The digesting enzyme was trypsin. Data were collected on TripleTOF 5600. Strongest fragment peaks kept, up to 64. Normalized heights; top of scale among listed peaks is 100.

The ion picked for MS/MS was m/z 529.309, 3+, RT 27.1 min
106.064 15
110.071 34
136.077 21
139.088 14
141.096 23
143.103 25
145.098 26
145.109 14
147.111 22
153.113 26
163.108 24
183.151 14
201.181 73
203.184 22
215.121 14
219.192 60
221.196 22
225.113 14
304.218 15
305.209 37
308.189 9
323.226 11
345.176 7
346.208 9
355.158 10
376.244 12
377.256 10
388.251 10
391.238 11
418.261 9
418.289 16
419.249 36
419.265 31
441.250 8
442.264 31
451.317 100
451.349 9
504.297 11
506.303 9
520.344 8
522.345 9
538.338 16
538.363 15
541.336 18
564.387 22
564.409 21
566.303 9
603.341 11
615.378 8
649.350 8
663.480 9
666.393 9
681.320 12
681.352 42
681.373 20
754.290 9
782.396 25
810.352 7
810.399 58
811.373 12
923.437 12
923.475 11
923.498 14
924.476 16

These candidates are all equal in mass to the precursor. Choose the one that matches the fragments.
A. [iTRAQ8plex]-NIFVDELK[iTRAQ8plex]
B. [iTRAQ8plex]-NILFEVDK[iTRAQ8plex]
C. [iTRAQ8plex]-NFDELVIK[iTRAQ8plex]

C, [iTRAQ8plex]-NFDELVIK[iTRAQ8plex]. Matched b and y ion counts: 3 for A, 2 for B and 8 for C.

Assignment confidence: very strong, 99%
Assignments: 305.209 = intact tag, 419.249 = b1, 451.317 = y1, 538.338 = a2, 564.409 = y2, 566.303 = b2, 663.480 = y3, 681.352 = b3, 782.396 = a4, 810.399 = b4, 923.475 = b5